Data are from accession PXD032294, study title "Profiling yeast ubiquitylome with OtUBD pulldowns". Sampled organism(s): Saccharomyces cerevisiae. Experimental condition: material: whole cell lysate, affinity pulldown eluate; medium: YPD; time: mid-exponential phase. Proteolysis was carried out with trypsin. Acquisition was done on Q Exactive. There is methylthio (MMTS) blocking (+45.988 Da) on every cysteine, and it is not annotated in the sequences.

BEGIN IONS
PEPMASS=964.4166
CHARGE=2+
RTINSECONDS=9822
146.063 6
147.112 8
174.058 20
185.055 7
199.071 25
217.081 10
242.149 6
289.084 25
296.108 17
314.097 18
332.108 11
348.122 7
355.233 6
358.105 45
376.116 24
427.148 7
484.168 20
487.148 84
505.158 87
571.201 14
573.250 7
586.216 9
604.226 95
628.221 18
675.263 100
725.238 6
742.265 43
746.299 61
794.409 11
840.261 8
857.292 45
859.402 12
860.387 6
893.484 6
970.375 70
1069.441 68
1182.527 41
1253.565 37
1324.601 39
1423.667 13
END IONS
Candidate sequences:
1) [Acetyl]-MDSEVAALVIDNGSGMCK [0.99]
Modified residues: acetylation on the N-terminus | Formula: C77H130N20O29S4 | Monoisotopic mass: 1926.8195 Da | Error: -0.5 ppm | Explained intensity: 96% | Measured neutral mass: 1926.819 Da | Residues the ladder does not order: none
Peak labels:
- a1, 146.06
- y1, 147.11
- b1, 174.06
- internal SE-H2O, 199.07
- internal SE, 217.08
- internal VAA, 242.15
- b2, 289.08
- y2, 296.11
- internal DSE-H2O, 314.10
- internal DSE, 332.11
- a3, 348.12
- internal VAAL, 355.23
- b3-H2O, 358.11
- b3, 376.12
- y3, 427.15
- y4, 484.17
- b4-H2O, 487.15
- b4, 505.16
- y5, 571.20
- b5-H2O, 586.22
- b5, 604.23
- y6, 628.22
- b6, 675.26
- y7-NH3, 725.24
- y7, 742.27
- b7, 746.30
- y8-NH3, 840.26
- y8, 857.29
- y9, 970.38
- y10, 1069.44
- y11, 1182.53
- y12, 1253.57
- y13, 1324.60
- y14, 1423.67